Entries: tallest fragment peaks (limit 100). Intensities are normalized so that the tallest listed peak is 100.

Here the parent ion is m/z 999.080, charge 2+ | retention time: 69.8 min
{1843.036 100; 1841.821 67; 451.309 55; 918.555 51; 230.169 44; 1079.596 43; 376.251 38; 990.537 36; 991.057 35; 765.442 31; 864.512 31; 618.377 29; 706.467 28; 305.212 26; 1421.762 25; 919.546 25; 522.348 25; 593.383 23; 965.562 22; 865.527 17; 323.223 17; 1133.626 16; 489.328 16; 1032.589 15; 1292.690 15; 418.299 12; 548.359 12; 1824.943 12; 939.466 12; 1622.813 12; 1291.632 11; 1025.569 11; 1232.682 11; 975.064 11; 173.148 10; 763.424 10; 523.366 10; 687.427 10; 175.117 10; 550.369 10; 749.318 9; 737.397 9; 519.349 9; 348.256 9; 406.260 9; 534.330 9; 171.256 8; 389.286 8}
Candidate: (+304.21)-ALEFVTNPDIAAK(+304.21) (fairly high, 90%)
Mods: a TMTpro tag on the N-terminus and a TMTpro tag on K13 | Monoisotopic mass: 1996.1490 Da | Explained intensity: 44% | Cleavages seen: 11 of 12 | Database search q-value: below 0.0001 | Neutral mass: 1996.145 Da | Order not fixed by the main ion series: P8-D9
Labelled peaks: 305.212 is tag ion, 348.256 is a1, 376.251 is b1, 451.309 is y1, 489.328 is b2, 522.348 is y2, 593.383 is y3, 618.377 is b3, 706.467 is y4, 765.442 is b4, 864.512 is b5, 918.555 is y6, 965.562 is b6, 1032.589 is y7, 1079.596 is b7, 1133.626 is y8, 1232.682 is y9

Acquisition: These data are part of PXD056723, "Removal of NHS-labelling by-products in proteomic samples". Species in the dataset: Homo sapiens and Bos taurus. Tryptic digests labelled with TMTpro, quenched/treated with Tris, hydroxylamine or methylamine (or methanol, ammonium hydroxide for protein mix, 3 h); channels pooled and phosphopeptides enriched with magnetic Zr IMAC beads; LC-MS/MS on Orbitrap Ascend. Digest: trypsin. Data were collected with HCD fragmentation on Orbitrap Ascend.